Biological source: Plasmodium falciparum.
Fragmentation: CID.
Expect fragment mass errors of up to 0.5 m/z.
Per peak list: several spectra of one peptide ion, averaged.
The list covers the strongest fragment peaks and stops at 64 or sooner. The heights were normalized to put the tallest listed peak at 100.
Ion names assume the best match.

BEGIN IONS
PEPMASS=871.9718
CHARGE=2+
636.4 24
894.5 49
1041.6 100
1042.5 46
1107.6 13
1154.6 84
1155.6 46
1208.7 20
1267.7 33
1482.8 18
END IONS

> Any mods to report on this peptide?
No modification to report.

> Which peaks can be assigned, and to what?
y5 636.4, y7 +EE 894.5, y8 +F 1041.6, y9 +L 1154.6, y10 +I 1267.7, y13 +SGA 1482.8, b10 1107.6, b11 +T 1208.7, y8 iso1 1042.5, y9 iso1 1155.6

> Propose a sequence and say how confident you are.
1) FISGAILFEETLFQK | confident, 99%